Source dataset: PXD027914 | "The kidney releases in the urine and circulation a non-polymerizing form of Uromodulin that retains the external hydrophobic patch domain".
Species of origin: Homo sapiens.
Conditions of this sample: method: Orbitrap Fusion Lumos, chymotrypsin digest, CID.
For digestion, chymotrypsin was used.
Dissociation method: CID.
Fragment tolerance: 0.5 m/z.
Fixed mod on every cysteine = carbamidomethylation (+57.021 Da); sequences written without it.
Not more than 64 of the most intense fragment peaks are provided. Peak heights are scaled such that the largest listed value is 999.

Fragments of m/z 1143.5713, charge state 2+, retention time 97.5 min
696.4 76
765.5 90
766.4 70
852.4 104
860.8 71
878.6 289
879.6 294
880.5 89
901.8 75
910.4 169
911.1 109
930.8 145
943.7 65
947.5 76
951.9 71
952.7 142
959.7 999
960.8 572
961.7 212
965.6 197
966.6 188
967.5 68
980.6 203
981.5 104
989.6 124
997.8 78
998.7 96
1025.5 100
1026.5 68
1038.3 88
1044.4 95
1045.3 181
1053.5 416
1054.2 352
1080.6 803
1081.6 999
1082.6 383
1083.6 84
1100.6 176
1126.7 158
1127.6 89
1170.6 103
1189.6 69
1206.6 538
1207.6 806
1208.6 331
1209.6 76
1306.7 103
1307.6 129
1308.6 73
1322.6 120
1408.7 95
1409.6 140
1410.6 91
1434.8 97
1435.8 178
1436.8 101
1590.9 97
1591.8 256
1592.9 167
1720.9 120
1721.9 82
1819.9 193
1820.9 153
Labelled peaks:
y(6)	696.4
y(8)	852.4
y(9)	980.6
y(11)	1206.6
y(13)	1408.7
b(7)	765.5
b(8)	878.6
b(9)	965.6
b(10)	1080.6
b(12)	1306.7
b(13)	1434.8
b(15)	1590.9
y(11)-NH3	1189.6
b(9)-H2O	947.5
y(9)+i	981.5
Proposed peptide: RQGPVNLLSDPEQGVEVTGQY
Certainty: 99%
Modified residues: none
Precursor error: -0.3 ppm
Explained intensity: 23%
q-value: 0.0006
Organism: Homo sapiens